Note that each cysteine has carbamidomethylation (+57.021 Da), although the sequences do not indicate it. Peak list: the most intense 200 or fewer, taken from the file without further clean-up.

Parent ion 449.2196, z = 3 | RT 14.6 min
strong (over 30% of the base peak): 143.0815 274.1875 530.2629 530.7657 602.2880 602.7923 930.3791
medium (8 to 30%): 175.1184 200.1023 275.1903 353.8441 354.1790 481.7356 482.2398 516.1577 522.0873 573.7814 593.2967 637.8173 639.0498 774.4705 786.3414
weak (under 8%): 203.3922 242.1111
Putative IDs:
  AAGSPSGESGRDVR (prob. 0.99)
Monoisotopic mass: 1344.6382 Da
Intensity explained: 73%
Neutral mass: 1344.637 Da
Assigned peaks: 175.1184 (y(1)), 274.1875 (y(2)), 481.7356 (y(9)++), 530.2629 (y(10)++), 573.7814 (y(11)++), 602.2880 (y(12)++), 143.0815 (b(2)), 200.1023 (b(3)), 242.1111 (int. GSP), 275.1903 (y(2) M+1), 482.2398 (y(9)++ M+1), 530.7657 (y(10)++ M+1), 602.7923 (y(12)++ M+1)

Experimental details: Species listed for the study: Ramazzottius varieornatus and Hypsibius exemplaris. Two tardigrade species with different desiccation tolerance were compared by proteomics of their isolated storage cells, aiming to identify protein differences that could explain the tolerance disparity. Storage cells were isolated from starved adult animals of each species. Sample conditions: material: storage cells; treatment: starved 48 h. The digestion used trypsin. Setup: Orbitrap Exploris 480, HCD.